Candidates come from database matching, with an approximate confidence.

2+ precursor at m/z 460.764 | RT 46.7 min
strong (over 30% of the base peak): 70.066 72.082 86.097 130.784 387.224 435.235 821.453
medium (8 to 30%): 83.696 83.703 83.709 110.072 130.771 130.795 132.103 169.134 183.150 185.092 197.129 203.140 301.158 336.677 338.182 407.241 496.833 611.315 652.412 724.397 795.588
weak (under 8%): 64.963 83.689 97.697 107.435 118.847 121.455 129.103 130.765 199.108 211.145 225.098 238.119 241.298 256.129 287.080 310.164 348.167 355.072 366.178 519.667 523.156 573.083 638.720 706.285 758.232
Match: VPISHPSAL (0.85); alternatively VPLGHVDAI (0.10)
Another sequence also explains some of the peaks.
Mods: none; Cleavages seen: 6 of 8; Observed mass: 919.513 Da; Order not shown by the fragments: S4-H5, P6-S7
Labelled peaks for the first candidate: imm. P = 70.066, imm. V = 72.082, imm. L/I = 86.097, imm. H = 110.072, y1 = 132.103, a2 = 169.134, int. PI-28 = 183.150, int. PS = 185.092, b2 = 197.129, y2 = 203.140, int. PI = 211.145, int. SH = 225.098, int. PSA-18 = 238.119, int. PSA = 256.129, int. ISH = 338.182, y4 = 387.224, int. PISH = 435.235, y6 = 611.315, y7 = 724.397, y8 = 821.453

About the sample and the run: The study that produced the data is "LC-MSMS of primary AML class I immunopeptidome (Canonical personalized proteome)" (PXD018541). Source organism: Homo sapiens. Peptides analyzed as is, no protease digest. Instrument: Q Exactive HF.